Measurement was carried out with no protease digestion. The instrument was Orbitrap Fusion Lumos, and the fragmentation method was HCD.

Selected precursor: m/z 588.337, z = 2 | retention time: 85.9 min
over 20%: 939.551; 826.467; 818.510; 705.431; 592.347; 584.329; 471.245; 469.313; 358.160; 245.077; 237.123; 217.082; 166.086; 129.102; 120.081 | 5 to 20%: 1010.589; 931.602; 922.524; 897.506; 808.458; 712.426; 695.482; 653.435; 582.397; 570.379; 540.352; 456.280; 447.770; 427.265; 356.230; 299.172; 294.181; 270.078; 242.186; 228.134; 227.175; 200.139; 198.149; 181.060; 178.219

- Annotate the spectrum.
  F immonium (120.081); y1 (166.086); int. NI-CO (200.139); a2 (217.082); int. LL (227.175); int. NI (228.134); y2 (237.123); int. LK (242.186); b2 (245.077); int. NIA (299.172); int. LKN (356.230); b3 (358.160); int. KNIA (427.265); int. LLKN (469.313); b4 (471.245); b5 (584.329); y5 (592.347); y6 (705.431); b6 (712.426); b7-H2O (808.458); y7 (818.510); b7 (826.467); b8-NH3 (922.524); y8 (931.602); b8 (939.551); b9 (1010.589)

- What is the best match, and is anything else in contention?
  1. DELLLKNIAF - secure, 99%

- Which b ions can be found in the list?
  b2, b3, b4, b5, b6, b7, b8 and b9.

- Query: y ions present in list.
  y1, y2, y5, y6, y7 and y8.